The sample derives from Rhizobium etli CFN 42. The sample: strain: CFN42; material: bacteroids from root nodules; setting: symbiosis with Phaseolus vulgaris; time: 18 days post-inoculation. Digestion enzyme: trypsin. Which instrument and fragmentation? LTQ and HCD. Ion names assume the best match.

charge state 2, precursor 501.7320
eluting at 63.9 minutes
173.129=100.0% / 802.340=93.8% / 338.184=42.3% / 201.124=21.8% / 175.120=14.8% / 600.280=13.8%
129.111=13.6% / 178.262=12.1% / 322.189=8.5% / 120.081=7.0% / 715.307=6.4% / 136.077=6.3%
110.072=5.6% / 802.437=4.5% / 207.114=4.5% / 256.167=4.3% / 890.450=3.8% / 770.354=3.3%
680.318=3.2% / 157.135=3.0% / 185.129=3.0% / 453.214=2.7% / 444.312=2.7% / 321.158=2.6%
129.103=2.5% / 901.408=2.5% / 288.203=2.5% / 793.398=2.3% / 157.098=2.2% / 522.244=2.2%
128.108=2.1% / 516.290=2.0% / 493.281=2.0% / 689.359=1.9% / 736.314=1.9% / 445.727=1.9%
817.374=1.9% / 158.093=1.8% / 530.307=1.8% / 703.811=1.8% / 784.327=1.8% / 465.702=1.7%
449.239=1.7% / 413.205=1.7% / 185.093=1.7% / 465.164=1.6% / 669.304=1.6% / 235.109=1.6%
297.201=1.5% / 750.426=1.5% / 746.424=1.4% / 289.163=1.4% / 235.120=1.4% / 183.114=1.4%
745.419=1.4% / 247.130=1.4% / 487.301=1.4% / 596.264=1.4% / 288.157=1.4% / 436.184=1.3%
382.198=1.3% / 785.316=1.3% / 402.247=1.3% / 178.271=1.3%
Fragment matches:
mz,ion
175.120,y1 +R
338.184,y2 +Y
453.214,y3 +D
600.280,y4 +F
715.307,y5 +D
802.340,y6 +S
901.408,y7 +V
201.124,b2 +TV
288.157,b3 +S
158.093,y1-NH3
321.158,y2-NH3
436.184,y3-NH3
784.327,y6-H2O
785.316,y6-NH3
183.114,b2-H2O
173.129,a2
465.164,internal SDFD
120.081,imm(F)
136.077,imm(Y)
Proposed peptide: TVSDFDYR
Match confidence: 0.99
Formula: C44H63N11O16; Source protein: Probable glutamine synthetase protein (RHE_CH01315, Q2KAL6); Organism: Rhizobium etli; Observed mass: 1001.449 Da